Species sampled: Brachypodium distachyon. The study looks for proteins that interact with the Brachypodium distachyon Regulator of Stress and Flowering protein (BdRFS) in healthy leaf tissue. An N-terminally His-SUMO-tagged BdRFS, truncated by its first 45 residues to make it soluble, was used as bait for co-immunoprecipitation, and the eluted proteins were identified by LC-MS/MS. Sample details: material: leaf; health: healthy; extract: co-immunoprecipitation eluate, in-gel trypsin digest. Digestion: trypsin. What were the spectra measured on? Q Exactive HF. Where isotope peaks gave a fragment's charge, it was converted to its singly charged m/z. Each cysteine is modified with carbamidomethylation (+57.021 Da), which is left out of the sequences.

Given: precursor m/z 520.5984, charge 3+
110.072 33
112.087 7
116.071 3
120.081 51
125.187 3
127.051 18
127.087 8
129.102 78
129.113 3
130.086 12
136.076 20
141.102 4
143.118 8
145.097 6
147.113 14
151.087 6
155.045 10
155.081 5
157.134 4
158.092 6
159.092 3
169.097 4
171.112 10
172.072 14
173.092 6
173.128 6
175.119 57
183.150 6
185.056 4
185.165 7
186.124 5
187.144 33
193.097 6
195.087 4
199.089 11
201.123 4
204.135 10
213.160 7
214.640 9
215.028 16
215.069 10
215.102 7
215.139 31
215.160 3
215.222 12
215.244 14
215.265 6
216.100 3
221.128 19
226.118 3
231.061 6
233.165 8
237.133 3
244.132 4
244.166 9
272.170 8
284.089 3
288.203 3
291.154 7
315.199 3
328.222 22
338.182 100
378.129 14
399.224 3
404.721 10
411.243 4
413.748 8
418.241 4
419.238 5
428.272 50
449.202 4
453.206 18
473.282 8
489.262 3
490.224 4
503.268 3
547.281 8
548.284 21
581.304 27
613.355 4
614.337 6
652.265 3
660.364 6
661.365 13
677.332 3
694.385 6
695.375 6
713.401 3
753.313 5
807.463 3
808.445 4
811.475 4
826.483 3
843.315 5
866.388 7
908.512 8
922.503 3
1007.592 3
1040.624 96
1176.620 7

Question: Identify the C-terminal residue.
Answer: Arginine, R.

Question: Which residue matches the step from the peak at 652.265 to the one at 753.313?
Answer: The separation is 101.048, consistent with threonine (T) at residue mass 101.048.

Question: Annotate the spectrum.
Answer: 175.119 [y1], 338.182 [y2], 453.206 [y3], 581.304 [y4], 291.154 [y4^2], 694.385 [y5], 807.463 [y6], 908.512 [y7], 1007.592 [y8], 172.072 [b2], 652.265 [b6], 753.313 [b7], 866.388 [b8], 158.092 [y1-17], 155.045 [b2-17], 284.089 [b3-17], 328.222 [TLI internal], 110.072 [Imm-H], 112.087 [Imm-R-17], 129.113 [Imm-R], 136.076 [Imm-Y]

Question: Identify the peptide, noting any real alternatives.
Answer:
  GNEDHVTLIKDYR (almost certain)

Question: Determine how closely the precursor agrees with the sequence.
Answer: The mass error is -0.4 ppm, as the calculated m/z is 520.5986.

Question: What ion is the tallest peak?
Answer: Ion y2 is the peak at m/z 338.182: the last 2 residues (YR), charge 1+.